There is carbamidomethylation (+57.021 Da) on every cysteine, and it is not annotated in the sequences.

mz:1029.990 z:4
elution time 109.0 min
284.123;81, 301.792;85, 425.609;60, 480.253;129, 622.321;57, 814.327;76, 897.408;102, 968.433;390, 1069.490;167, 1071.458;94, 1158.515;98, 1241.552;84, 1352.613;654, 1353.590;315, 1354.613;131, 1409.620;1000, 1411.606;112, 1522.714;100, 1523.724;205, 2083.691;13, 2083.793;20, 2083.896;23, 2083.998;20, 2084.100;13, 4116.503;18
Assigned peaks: 480.253 [y4]; 968.433 [y8]; 1069.490 [y9]; 1352.613 [y12]; 1409.620 [y13]; 1522.714 [y14]; 1523.724 [y28++]; 814.327 [b8]; 1071.458 [b11]; 1158.515 [b12]; 1354.613 [b14]; 284.123 [int. PAD]
Best match: M(ox)QTDPPAGVSASPVPDNVMTWNAVIIGPADTPFEDGTFR (90%)
Formula: C181H274N46O60S2
Protein match: Ubiquitin-conjugating enzyme E2 2 (SMACR_04780, A0A8S9A3P0)
Residues: 16-54
Organism: Sordaria macrospora

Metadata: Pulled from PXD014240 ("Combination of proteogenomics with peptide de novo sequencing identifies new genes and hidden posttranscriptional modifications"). The biological source of the sample is Sordaria macrospora. Conditions of this sample: strain: R19027 (wild type); genotype: wild type; genome: PRJNA391581; material: mycelium; time: 7 days; medium: BMM liquid medium; method: trypsin digestion, pH 8. Proteins were subjected to digestion with trypsin.